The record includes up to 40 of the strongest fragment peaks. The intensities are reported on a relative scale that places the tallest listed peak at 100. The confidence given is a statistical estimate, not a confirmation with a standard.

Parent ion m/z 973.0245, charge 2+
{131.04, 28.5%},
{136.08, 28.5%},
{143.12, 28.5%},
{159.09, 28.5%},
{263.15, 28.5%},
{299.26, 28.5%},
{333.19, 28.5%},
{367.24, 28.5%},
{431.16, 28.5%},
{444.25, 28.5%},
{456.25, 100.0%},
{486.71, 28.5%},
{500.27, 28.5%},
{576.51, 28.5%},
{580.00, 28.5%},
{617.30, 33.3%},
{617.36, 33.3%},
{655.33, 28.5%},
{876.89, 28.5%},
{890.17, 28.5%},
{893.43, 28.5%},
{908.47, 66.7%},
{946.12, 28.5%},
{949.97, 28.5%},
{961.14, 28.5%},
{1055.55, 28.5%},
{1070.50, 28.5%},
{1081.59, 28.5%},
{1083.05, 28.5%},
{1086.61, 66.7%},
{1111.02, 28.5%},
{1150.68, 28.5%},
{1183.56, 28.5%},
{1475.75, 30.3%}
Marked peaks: 456.25 (y4), 1086.61 (y9), 1475.75 (y12 +PEY), 136.08 (imm Y)
Suggested sequence: VSLLGPEYFQELIATHK, 0.60; else another sequence or form, 0.40

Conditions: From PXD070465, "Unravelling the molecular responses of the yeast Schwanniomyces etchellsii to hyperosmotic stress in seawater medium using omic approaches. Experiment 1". Experimental condition: organism: Schwanniomyces etchellsii; strain: CECT 11406; material: yeast cells. Proteins were cut into peptides with trypsin. MS instrument: TripleTOF 6600+.